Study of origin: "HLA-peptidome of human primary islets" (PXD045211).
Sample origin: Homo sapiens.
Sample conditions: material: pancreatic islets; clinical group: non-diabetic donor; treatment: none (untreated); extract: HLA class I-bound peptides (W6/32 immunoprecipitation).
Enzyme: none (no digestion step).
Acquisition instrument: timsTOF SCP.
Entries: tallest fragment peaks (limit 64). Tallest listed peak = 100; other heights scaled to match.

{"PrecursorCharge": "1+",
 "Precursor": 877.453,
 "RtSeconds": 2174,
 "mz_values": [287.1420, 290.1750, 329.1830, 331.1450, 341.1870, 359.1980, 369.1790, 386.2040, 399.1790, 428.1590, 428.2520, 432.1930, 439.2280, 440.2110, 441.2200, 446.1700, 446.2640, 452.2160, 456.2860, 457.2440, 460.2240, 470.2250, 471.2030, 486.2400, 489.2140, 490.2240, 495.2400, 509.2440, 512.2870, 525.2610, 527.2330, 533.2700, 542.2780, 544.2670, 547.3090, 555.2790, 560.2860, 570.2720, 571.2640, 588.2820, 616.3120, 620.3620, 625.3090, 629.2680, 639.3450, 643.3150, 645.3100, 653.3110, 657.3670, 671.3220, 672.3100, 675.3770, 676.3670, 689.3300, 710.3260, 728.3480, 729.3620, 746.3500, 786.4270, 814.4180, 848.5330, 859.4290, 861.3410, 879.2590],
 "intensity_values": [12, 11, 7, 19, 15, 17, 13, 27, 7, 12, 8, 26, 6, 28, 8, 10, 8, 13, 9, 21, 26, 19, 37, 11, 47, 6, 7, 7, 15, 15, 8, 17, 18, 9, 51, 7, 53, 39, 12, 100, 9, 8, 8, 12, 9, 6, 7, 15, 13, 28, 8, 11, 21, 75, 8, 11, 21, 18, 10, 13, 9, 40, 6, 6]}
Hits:
* AMQTGVTGI	0.99
Elemental formula: C36H64N10O13S
Calculated monoisotopic mass: 876.4375 Da
Bonds covered: 7 of 8
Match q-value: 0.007
Order taken from the database: A1-M2
Peak labels: 290.1750 is y3 | 331.1450 is b3 | 359.1980 is TGVT internal | 386.2040 is QTGV internal | 428.2520 is y5-H2O | 432.1930 is b4 | 446.2640 is y5 | 471.2030 is b5-H2O | 489.2140 is b5 | 490.2240 is b5 13C | 547.3090 is y6 | 560.2860 is a6 | 570.2720 is b6-H2O | 571.2640 is b6-NH3 | 588.2820 is b6 | 657.3670 is y7-H2O | 671.3220 is b7-H2O | 672.3100 is b7-NH3 | 675.3770 is y7 | 689.3300 is b7 | 728.3480 is b8-H2O | 746.3500 is b8 | 859.4290 is precursor-H2O